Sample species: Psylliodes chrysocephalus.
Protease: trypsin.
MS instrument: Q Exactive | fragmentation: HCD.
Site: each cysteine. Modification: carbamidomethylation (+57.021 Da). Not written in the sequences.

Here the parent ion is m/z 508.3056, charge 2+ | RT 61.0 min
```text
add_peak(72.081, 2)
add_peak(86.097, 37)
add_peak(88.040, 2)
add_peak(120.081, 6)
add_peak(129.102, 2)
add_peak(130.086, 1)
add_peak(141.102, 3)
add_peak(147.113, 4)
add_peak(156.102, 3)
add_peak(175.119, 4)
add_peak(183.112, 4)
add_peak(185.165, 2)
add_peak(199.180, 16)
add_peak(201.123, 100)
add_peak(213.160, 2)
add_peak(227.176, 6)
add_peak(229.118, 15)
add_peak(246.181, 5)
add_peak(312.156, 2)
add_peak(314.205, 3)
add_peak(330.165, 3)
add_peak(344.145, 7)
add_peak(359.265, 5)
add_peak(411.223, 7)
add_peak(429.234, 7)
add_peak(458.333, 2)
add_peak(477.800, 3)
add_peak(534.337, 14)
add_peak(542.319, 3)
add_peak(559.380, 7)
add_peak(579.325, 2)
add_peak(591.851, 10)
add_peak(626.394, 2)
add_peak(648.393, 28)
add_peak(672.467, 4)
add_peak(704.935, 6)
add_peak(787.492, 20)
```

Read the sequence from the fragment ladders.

Since the precursor at m/z 508.3056 has charge 2+, its neutral mass is 1014.597 Da.

From a start of water plus a proton (19.018), the y ions read from the C-terminal end:
y1 147.113: +128.095 = K
y2 246.181: +99.068 = V
y3 359.265: +113.084 = L/I
y4 458.333: +99.068 = V
y5 559.380: +101.047 = T
y6 672.467: +113.087 = L/I
y7 787.492: +115.025 = D
Last y ion to whole peptide (MH+): 228.11 = maybe D + L/I, or E + V, or M + P; order not shown

b ions: N-terminus first, starting mass one proton (1.007):
b2 229.118: +228.111 = maybe D + L/I, or E + V, or M + P; order not shown
b3 344.145: +115.027 = D

Reading, N- to C-terminus: [228.111]DLTVLVK (unresolved stretches are given as masses). L stands for leucine or isoleucine, which have the same mass.

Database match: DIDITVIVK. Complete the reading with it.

228.111 = DI (calculated 228.111)
Whole peptide: calculated 1014.596 Da, measured 1014.597.

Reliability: 0.99
Interpreted peaks: 201.123 is a2 | 86.097 is L/I immonium | 787.492 is y7 | 229.118 is b2 | 429.234 is int(DITV) | 344.145 is b3 | 559.380 is y5 | 359.265 is y3 | 246.181 is y2 | 147.113 is y1 | 672.467 is y6 | 330.165 is int(DIT) | 314.205 is int(ITV) | 129.102 is y1-H2O | 458.333 is y4 | 312.156 is int(DIT-H2O) | 185.165 is int(VI-CO) | 88.040 is a1 | 72.081 is V immonium | 213.160 is int(VI) | 130.086 is y1-NH3